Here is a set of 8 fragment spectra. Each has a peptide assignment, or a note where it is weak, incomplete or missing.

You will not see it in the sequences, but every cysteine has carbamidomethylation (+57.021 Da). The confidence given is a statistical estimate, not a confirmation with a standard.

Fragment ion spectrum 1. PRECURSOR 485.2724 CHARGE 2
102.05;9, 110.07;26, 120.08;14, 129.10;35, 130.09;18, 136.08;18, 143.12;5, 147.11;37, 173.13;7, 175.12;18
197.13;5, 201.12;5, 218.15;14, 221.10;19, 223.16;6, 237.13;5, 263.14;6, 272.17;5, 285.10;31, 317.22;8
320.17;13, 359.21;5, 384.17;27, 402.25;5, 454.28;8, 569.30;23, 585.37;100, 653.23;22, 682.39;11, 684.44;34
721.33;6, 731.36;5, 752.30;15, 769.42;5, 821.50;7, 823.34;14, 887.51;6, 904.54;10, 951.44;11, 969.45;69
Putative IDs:
* M(+15.99)HVPLVTR isolated at M+1 [98%]
Calculated mass: 967.5273 Da; Backbone bonds with an ion: 4 of 7; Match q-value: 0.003
Fragment ions:
ion	m/z
y5	585.37
y6	684.44
b2	285.10
b3	384.17
imm. H	110.07
b2-CH4SO	221.10
y1	175.12
b3-CH4SO	320.17
y7	821.50
y7-H2O++	402.25

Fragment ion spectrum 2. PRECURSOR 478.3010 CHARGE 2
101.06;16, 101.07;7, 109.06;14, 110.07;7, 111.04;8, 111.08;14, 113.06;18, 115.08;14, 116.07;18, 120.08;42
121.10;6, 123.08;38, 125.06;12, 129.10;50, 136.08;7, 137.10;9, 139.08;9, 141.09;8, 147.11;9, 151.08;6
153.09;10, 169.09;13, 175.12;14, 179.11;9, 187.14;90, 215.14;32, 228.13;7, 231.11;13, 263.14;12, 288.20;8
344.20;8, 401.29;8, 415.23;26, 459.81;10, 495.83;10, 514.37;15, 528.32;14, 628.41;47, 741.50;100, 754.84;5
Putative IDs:
* (+26.02)-FGLALALKP [55%]
Fragment ions:
ion	m/z
imm. F	120.08
b4	415.23
y1	116.07
b5	528.32
b2	231.11
b3	344.20

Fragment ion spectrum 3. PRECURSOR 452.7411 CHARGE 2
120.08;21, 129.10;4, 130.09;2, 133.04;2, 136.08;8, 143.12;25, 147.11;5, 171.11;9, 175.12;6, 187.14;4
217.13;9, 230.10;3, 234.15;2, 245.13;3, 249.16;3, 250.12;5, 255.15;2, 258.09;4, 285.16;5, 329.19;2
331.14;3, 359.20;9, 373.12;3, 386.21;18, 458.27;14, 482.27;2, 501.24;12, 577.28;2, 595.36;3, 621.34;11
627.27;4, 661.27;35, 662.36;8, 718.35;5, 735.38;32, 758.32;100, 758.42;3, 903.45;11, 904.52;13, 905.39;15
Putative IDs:
* VANISEGSK [25%]
* NEDLVVSK isolated at M+1 [20%]
The evidence is split between these peptides.
Fragment ions (best match):
ion	m/z
a2	143.12
b2	171.11
b3	285.16
y1	147.11
y1-H2O	129.10
y2	234.15
y1-NH3	130.09

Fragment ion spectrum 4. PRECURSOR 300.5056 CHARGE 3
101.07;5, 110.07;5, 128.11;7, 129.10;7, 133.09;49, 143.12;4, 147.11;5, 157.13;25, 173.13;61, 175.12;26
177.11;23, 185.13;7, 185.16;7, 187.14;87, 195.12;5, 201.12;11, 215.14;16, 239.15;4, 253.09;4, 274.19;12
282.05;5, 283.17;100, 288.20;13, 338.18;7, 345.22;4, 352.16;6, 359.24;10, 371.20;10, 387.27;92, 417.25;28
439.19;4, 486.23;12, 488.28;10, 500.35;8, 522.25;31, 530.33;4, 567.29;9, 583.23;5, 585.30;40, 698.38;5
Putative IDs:
* LSIVDHSK isolated at M+1 [90%]
Calculated mass: 897.4920 Da; Backbone bonds with an ion: 5 of 7; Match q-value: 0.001
Fragment ions:
ion	m/z
a2	173.13
y5	585.30
y4	486.23
b2	201.12
y3	371.20
y5-H2O	567.29
y1-H2O	129.10
int(VDH)	352.16
y6	698.38
y1	147.11
imm. H	110.07
int(VDHS)	439.19

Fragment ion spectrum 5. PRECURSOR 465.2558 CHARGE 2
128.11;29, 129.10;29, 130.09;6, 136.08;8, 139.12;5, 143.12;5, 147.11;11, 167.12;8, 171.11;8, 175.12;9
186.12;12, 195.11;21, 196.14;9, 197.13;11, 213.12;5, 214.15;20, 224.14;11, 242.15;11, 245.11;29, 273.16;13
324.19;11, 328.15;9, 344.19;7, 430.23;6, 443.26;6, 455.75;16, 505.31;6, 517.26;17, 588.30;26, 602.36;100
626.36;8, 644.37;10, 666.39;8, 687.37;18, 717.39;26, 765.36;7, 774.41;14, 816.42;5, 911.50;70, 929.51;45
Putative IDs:
* LGGLSQEPK isolated at M+1 [45%]
* IANENLQK [15%]
The evidence is split between these peptides.
Fragment ions (best match):
ion	m/z
y1-H2O	129.10
y5	588.30
p-H2O++	455.75
y1	147.11
b2	171.11
y1-NH3	130.09
a2	143.12

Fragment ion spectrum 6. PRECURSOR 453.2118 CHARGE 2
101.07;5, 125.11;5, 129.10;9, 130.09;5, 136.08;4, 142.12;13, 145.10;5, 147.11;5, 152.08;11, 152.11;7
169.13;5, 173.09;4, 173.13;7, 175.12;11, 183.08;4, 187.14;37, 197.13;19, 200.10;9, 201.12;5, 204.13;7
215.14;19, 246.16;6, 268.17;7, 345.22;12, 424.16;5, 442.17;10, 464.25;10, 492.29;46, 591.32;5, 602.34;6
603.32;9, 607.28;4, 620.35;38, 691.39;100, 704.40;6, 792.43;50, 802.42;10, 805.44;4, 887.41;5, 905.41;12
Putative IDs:
* (+42.01)-HFDPYGK [40%]
Fragment ions:
ion	m/z
p	905.41
a1	152.08
b3	442.17
y4	464.25
y1-H2O	129.10
y2	204.13
y1	147.11
y1-NH3	130.09
b3-H2O	424.16
imm. Y	136.08

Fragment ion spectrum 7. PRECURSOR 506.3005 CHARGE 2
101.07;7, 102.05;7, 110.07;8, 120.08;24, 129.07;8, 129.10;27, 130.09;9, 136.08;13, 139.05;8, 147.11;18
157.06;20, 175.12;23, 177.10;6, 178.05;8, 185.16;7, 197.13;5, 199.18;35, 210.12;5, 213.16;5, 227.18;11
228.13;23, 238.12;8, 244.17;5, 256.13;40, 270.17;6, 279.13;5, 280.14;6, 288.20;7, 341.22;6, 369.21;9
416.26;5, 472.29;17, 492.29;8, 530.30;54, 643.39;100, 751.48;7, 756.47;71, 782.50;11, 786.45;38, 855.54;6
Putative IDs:
* (+42.01)-GGVIINQIR [80%]
Fragment ions:
ion	m/z
y5	643.39
y6	756.47
y4	530.30
b3	256.13
int(II-CO)	199.18
a3	228.13
y1	175.12
b2	157.06
int(II)	227.18
b4	369.21
a2	129.07
b2-H2O	139.05
b3-H2O	238.12
imm. Q	101.07
int(VI-CO)	185.16
y2	288.20
a4	341.22
y7	855.54
y3	416.26
int(VI)	213.16

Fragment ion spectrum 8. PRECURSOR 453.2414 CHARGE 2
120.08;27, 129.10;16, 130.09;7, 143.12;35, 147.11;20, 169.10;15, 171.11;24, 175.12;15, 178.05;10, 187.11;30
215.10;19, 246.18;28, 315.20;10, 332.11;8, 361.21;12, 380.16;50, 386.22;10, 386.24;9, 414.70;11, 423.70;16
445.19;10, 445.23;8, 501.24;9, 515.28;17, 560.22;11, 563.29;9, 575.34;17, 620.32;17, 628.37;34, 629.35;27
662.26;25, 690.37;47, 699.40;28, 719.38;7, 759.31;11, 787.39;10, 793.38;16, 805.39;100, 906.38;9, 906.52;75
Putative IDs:
* VDDTLDVK isolated at M+1 [90%]
Calculated mass: 903.4549 Da; Backbone bonds with an ion: 6 of 7; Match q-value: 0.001
Fragment ions:
ion	m/z
y7	805.39
y6	690.37
a2	187.11
y2	246.18
y1	147.11
b2	215.10
y5	575.34
y1-H2O	129.10
y3	361.21
int(DDTL)	445.19
y7-H2O	787.39
int(DDT)	332.11
y1-NH3	130.09

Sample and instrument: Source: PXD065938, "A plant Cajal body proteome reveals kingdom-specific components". Sample source (organism): Nicotiana benthamiana. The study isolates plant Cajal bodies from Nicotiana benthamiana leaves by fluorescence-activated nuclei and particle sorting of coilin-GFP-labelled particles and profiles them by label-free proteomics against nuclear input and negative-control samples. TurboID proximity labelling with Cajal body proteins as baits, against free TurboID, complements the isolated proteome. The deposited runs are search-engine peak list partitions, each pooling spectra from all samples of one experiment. enzyme=trypsin. The software merged each recognised isotope cluster into one peak at charge 1.